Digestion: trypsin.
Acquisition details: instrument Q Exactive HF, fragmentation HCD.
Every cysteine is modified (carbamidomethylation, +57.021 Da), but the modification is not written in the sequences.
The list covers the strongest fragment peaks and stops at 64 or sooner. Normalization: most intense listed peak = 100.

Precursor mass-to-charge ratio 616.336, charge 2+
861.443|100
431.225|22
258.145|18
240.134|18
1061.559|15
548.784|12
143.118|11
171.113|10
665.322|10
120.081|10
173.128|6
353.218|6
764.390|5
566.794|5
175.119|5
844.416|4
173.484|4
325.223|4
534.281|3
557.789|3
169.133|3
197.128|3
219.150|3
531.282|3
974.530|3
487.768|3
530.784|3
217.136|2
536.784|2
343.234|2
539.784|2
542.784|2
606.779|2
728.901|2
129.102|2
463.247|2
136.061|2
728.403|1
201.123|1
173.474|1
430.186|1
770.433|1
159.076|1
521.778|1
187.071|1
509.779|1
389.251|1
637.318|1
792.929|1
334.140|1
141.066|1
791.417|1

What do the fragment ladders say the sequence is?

From precursor m/z 616.336 and charge 2+, the neutral mass comes to 1230.657 Da.

In the y series, reading runs from the C-terminus and begins at water plus a proton (19.018):
y1 175.119: +156.101 = R
y3 463.247: +288.128 = a gap that fits C(+57.02) + K (order open)
y4 534.281: +71.034 = A
y5 665.322: +131.041 = M
y6 764.390: +99.068 = V
y7 861.443: +97.053 = P
y8 974.530: +113.087 = L/I
y9 1061.559: +87.029 = S
What remains between the final y ion and the whole peptide (MH+)? 170.11 = a gap that fits A + V, or G + L/I (order open)

b ladder as read from the N-terminus, with a proton (1.007) as the base:
b2 171.113: +170.106 = a gap that fits A + V, or G + L/I (order open)
b3 258.145: +87.032 = S

Together the steps give <170.106>SLPVMA<288.128>R, with each open stretch written as its mass. Read L as L or I.

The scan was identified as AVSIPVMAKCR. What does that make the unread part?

- AV: calculated 170.106, observed 170.106
- KC[+57.0215]: calculated 288.126, observed 288.128
The peptide's calculated mass is 1230.658 Da.

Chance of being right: 99%
Peak identities: 861.443 is y7; 431.225 is y7^2; 258.145 is b3; 240.134 is b3-18; 1061.559 is y9; 143.118 is a2; 171.113 is b2; 665.322 is y5; 173.128 is int(SI-28); 353.218 is b4-18; 764.390 is y6; 175.119 is y1; 844.416 is y7-17; 534.281 is y4; 169.133 is int(PV-28); 197.128 is int(PV); 531.282 is y9^2; 974.530 is y8; 487.768 is y8^2; 463.247 is y3; 201.123 is int(SI)